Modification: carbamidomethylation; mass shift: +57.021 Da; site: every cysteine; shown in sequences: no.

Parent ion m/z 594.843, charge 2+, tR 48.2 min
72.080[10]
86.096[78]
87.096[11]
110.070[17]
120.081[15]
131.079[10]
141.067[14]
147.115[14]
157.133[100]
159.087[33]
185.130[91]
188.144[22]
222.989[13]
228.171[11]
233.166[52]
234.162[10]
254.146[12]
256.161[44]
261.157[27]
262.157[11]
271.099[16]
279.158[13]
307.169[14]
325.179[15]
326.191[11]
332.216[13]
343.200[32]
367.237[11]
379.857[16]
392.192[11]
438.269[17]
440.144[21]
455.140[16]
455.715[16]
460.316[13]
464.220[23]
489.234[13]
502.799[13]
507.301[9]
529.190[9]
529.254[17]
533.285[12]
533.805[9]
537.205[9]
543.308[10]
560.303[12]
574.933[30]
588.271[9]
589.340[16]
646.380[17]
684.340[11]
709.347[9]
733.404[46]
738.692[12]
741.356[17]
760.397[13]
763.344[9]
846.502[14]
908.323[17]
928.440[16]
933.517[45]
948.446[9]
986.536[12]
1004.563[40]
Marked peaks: y1 at 147.115, y4 at 460.316, y6 at 646.380, y7 at 733.404, y8 at 846.502, y9 at 933.517, y10 at 1004.563, b2 at 185.130, b3 at 256.161, b4 at 343.200, b6 at 543.308, y10-H2O at 986.536, b5-H2O at 438.269, a2 at 157.133, a3 at 228.171, immonium V at 72.080, immonium L/I at 86.096
Peptide: AIASLSGETIVK (prob. 0.99)
Chemical formula: C52H93N13O18
Calculated monoisotopic mass: 1187.6762 Da
Intensity explained: 45%
Bond coverage: 7 of 11
From protein: Protein RCC2-like protein (L484_019402, W9RZ02)

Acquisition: Source organism: Morus alba. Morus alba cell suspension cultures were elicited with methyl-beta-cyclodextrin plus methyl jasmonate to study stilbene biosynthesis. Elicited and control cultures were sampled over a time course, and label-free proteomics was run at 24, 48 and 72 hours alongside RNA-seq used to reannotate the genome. Experimental condition: material: suspension culture cells; extract: total protein, phenol extraction, tryptic digest; treatment: control (unelicited); time: 72 h. Peptides were generated by digestion with trypsin. Instrument = 6550 iFunnel Q-TOF LC/MS; fragmentation = CID.